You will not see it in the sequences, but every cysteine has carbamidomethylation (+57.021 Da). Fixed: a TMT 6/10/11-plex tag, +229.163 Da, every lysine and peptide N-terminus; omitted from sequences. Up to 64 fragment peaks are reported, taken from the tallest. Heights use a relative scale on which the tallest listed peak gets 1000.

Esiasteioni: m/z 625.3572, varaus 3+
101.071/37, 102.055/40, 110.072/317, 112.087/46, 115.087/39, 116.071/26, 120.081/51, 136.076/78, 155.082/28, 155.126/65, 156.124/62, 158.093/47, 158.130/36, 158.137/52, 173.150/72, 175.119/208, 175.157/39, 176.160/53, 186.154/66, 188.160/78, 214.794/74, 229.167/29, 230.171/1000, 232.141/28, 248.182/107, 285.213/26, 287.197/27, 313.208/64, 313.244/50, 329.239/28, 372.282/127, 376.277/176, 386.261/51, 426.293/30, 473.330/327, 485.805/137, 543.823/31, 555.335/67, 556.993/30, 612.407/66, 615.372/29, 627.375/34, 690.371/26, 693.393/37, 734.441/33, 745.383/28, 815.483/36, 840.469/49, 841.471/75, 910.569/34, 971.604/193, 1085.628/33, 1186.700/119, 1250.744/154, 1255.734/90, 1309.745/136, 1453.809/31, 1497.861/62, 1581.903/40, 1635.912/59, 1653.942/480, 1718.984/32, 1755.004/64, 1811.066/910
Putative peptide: M(ox)IEAVDNNLRPK
Conf.: good, 90%
Also possible: none close
Calculated monoisotopic mass: 1873.0497 Da | Intensity explained: 32% | Bonds covered: 7 of 11 | Protein match: Anoctamin-6 (ANO6, Q4KMQ2) | Taxon: Homo sapiens | Residues the ladder does not order: I2-E3, N7-R10
Peak assignments:
E immonium: 102.055
R-NH3 immonium: 112.087
cleaved tag: 230.171
y1: 376.277
b2-CH4SO: 426.293
y2: 473.330
y6++: 485.805
b3-CH4SO: 555.335
y3-NH3: 612.407
b4: 690.371
b6-CH4SO: 840.469
y7: 1085.628
y9: 1255.734
y11: 1497.861

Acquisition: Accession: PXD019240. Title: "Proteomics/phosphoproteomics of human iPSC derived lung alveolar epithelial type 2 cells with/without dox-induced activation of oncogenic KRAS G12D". Sample origin: Homo sapiens. Experimental condition: strain: iPSC line with NKX2-1 GFP and SFTPC tdTomato reporters; material: iPSC-derived alveolar epithelial type 2 cells; genotype: doxycycline-inducible KRAS G12D in AAVS1; extract: whole proteome; tmt mix: doxycycline vs vehicle. Digested with trypsin. Tandem mass spectra were obtained on Q Exactive HF-X. Fragment m/z values are singly charged equivalents where a charge could be assigned, and as recorded otherwise.